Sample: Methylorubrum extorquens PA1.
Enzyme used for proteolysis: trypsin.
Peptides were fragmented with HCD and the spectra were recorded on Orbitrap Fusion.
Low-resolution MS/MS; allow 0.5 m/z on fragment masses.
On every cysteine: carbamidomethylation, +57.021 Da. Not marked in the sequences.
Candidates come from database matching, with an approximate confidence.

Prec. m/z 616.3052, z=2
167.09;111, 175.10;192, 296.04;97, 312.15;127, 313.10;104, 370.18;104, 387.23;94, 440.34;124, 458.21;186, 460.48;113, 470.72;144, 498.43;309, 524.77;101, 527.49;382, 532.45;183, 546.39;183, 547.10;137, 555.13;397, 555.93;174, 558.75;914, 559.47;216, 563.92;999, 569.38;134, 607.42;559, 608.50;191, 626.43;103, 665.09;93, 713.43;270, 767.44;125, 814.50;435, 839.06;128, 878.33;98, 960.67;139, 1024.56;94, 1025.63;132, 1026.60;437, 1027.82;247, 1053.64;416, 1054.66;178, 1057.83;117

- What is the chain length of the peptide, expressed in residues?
  It contains 11 residues.

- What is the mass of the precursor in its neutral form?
  In daltons, 1230.596, from (m/z − 1.00728) × 2.

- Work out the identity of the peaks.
  175.10 y1, 532.45 y5, 960.67 y9, 558.75 y10(2+), 387.23 b3, 1057.83 b10, 370.18 b3-NH3, 498.43 b4-H2O, 569.38 b5-H2O, 607.42 p-H2O(2+)

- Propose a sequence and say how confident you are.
  DRDEAIGNSVR
Reliability: very strong, 98%
Runners-up: none

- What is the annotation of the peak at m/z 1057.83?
  Identity of m/z 1057.83: b10 - the first 10 residues (DRDEAIGNSV), charge 1+.

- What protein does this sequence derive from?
  Protein RecA (recA, A0A1S1P431), residues 249 to 259.